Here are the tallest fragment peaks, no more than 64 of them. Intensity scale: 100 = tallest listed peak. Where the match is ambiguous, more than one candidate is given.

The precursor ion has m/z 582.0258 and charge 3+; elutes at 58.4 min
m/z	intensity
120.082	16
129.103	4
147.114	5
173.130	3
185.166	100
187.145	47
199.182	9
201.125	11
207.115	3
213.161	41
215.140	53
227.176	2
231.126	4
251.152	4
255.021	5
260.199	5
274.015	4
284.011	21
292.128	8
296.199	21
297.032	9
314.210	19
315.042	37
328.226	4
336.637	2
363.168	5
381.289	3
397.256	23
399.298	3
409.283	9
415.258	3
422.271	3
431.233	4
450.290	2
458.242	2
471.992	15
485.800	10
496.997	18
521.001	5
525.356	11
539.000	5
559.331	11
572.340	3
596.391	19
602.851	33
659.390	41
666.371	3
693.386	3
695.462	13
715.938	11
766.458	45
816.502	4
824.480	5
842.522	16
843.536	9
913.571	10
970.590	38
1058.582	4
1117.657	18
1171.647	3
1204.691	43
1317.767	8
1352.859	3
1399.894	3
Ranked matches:
- IVTLISFGAFVAKHLK, 99%
Precursor error: +6.2 ppm; Share of listed intensity explained: 79%; Bond coverage: 14 of 15; Source protein: Induced myeloid leukemia cell differentiation protein Mcl-1 (MCL1, Q07820); Location: 264-279; Taxon: Homo sapiens; Neutral mass: 1743.056 Da; Order not fixed by the main ion series: I1-V2
Matched peaks:
m/z 147.114: y1
m/z 260.199: y2
m/z 397.256: y3
m/z 525.356: y4
m/z 596.391: y5
m/z 695.462: y6
m/z 842.522: y7
m/z 913.571: y8
m/z 970.590: y9
m/z 485.800: y9^2
m/z 1117.657: y10
m/z 559.331: y10^2
m/z 1204.691: y11
m/z 602.851: y11^2
m/z 1317.767: y12
m/z 659.390: y12^2
m/z 715.938: y13^2
m/z 766.458: y14^2
m/z 213.161: b2
m/z 314.210: b3
m/z 129.103: y1-H2O
m/z 296.199: b3-H2O
m/z 409.283: b4-H2O
m/z 185.166: a2
m/z 173.130: int VT-CO
m/z 187.145: int TL-CO
m/z 199.182: int LI-CO
m/z 201.125: int VT
m/z 215.140: int TL
m/z 227.176: int LI
m/z 251.152: int HL
m/z 292.128: int SFG
m/z 328.226: int TLI
m/z 363.168: int SFGA
m/z 415.258: int TLIS
m/z 120.082: imm(F)

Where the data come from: This sample is of Homo sapiens origin. Proteolysis was carried out with trypsin. Which fragmentation method? HCD.